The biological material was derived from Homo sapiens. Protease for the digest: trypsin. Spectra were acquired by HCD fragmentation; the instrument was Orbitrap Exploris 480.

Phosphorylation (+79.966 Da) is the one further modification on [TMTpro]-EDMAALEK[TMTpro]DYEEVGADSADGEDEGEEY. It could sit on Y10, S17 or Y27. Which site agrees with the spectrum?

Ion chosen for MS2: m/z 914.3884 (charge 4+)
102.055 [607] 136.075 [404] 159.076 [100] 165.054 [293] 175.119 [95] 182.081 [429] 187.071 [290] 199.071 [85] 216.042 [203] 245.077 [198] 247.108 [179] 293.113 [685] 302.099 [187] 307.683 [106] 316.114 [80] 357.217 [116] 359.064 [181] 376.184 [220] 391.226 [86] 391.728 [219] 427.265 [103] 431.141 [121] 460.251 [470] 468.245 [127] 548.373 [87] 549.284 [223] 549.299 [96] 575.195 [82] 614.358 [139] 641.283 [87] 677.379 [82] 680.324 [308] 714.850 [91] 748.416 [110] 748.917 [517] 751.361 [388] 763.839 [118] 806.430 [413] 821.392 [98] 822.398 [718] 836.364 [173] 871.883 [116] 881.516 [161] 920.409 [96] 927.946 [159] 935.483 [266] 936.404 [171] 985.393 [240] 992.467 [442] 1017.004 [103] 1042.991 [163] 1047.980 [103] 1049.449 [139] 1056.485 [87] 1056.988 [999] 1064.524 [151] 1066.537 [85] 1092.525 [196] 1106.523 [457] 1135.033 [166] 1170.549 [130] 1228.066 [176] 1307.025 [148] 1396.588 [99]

The modification resides on Y10; written in full, [TMTpro]-EDMAALEK[TMTpro]DY[Phospho]EEVGADSADGEDEGEEY. Localization to Y10 is in line with b11^2+ at 992.467, b12^2+ at 1056.988 and b13^2+ at 1106.523; localization to S17 is not. Modification at Y10 explains b11^2+ at 992.467, b12^2+ at 1056.988 and b13^2+ at 1106.523; modification at Y27 does not.

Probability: 99%
Assignments:
- 1056.988: b12^2+
- 822.398: b5
- 293.113: y2-H2O
- 102.055: imm. E
- 748.917: b8^2+
- 1106.523: b13^2+
- 992.467: b11^2+
- 182.081: y1
- 806.430: b9^2+
- 136.075: imm. Y
- 751.361: b4
- 680.324: b3
- 187.071: int AD
- 935.483: b6
- 549.284: b2
- 216.042: imm. Y(ph)
- 245.077: int ED
- 302.099: int DGE
- 359.064: int DY[Phospho]
- 1228.066: b16^2+
- 1135.033: b14^2+
- 927.946: b10^2+
- 1064.524: b7
- 1170.549: b15^2+
- 431.141: int GEDE
- 1047.980: b12-H2O^2+
- 159.076: int SA
- 920.409: int EK[TMTpro]DY[Phospho]
- 677.379: int EK[TMTpro]D
- 316.114: int EGE